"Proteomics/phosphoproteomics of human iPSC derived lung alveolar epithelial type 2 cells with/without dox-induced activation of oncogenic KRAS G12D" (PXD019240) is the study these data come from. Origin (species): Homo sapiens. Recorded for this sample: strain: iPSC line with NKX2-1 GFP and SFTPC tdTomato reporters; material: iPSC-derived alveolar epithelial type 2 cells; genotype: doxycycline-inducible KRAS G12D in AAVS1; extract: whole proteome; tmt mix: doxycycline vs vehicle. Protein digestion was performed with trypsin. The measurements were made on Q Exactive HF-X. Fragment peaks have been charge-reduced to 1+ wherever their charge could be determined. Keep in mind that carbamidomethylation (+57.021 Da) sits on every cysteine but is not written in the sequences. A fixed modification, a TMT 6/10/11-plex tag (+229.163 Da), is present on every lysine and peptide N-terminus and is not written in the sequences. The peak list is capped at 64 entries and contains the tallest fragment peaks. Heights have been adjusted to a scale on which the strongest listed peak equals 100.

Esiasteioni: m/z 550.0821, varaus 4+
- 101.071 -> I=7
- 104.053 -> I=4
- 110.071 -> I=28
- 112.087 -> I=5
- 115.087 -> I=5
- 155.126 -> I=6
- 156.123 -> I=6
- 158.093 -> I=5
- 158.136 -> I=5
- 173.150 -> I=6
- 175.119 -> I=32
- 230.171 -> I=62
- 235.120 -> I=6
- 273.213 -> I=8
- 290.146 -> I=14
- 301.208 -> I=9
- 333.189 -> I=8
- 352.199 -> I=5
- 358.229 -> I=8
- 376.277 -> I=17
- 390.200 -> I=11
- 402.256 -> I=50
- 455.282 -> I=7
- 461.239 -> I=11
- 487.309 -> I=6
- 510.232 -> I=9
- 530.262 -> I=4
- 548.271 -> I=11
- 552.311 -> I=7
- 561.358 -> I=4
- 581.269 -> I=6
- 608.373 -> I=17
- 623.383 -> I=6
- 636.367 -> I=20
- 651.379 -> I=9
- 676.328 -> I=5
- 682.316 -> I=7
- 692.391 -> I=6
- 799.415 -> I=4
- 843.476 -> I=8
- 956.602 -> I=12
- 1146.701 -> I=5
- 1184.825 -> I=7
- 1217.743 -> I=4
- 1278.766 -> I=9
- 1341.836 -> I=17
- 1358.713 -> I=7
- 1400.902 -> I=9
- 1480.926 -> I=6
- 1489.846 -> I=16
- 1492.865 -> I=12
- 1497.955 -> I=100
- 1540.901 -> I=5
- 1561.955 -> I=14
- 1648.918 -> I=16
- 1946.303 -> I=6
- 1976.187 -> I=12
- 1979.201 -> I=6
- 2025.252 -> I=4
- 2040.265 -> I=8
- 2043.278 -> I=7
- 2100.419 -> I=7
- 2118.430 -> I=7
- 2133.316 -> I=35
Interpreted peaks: 175.119 y(1)+ | 1561.955 y(9)+ | 301.208 b(1)+ | 402.256 b(2)+ | 636.367 b(4)+ | 158.093 y(1)-NH3+ | 1184.825 y(6)-CH4SO+ | 1400.902 y(8)-CH4SO+ | 1497.955 y(9)-CH4SO+ | 1648.918 b(11)-NH3+ | 273.213 a(1)+ | 608.373 a(4)+ | 104.053 Imm-M | 110.071 Imm-H | 112.087 Imm-R-NH3 | 230.171 tag ion
Proposed sequence: ATPHPSELKVM(+15.99)KR, 0.90
Mods: oxidation on M11
Theoretical neutral mass: 2196.3021 Da
Error: -1.3 ppm
Share of listed intensity explained: 49%
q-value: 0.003
Protein: Protein scribble homolog (SCRIB, Q14160)
Protein positions: 474-486
Species: Homo sapiens
Precursor neutral mass: 2196.299 Da
Stretches of unproven order: P3-H4, P5-K12